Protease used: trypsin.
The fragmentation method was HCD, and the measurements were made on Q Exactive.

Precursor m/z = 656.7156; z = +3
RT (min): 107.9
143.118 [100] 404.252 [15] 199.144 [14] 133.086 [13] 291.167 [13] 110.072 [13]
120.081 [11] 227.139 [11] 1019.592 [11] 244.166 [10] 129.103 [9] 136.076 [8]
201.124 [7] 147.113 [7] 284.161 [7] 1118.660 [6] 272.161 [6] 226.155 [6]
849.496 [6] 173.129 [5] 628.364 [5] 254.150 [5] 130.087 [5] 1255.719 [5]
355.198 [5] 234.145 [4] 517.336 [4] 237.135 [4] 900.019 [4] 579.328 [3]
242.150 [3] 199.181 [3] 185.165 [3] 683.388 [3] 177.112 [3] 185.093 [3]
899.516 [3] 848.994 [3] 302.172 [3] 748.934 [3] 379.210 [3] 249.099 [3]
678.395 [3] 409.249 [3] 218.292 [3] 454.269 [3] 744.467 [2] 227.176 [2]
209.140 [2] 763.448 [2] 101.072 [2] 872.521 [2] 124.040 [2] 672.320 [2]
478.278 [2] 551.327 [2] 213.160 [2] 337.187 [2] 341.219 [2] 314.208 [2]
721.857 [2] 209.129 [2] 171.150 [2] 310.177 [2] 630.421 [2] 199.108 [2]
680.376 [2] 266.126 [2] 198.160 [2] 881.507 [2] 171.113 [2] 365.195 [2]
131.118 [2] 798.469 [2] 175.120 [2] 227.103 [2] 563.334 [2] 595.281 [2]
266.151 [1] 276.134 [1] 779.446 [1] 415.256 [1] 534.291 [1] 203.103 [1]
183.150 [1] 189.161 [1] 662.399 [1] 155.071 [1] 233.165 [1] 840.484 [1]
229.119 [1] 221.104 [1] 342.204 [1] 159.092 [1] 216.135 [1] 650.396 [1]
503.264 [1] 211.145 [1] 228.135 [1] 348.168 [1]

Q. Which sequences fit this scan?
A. [Carbamidomethyl]-ITTVIQHVFQNLILGSK (probable)

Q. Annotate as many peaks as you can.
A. 101.072 immonium Q | 110.072 immonium H | 120.081 immonium F | 129.103 y1-H2O | 130.087 y1-NH3 | 143.118 a1 | 147.113 y1 | 171.113 b1 | 173.129 internal TV-CO | 185.093 internal TT-H2O | 185.165 internal VI-CO | 199.181 internal LI-CO | 201.124 internal TV | 203.103 internal TT | 209.140 internal HV-CO | 213.160 internal VI | 216.135 y2-H2O | 227.176 internal LI | 228.135 internal NL | 234.145 y2 | 237.135 internal HV | 242.150 internal IQ | 244.166 a2 | 254.150 b2-H2O | 266.126 internal QH | 272.161 b2 | 276.134 internal FQ | 284.161 internal TTV-H2O | 291.167 y3 | 302.172 internal TTV | 314.208 internal TVI | 341.219 internal VIQ | 355.198 b3-H2O | 365.195 internal QHV | 379.210 internal IQH | 404.252 y4 | 415.256 internal TTVI | 454.269 b4-H2O | 478.278 internal VIQH | 503.264 internal FQNL | 517.336 y5 | 628.364 y11^2 | 630.421 y6 | 683.388 y12-H2O^2 | 744.467 y7 | 748.934 y13^2 | 798.469 y14^2 | 840.484 y15-NH3^2 | 848.994 y15^2 | 849.496 y15^2 M+1 | 872.521 y8 | 899.516 y16^2 | 900.019 y16^2 M+1 | 1019.592 y9 | 1118.660 y10 | 1255.719 y11

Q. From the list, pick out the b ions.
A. b1 and b2.

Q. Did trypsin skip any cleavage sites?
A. It has none.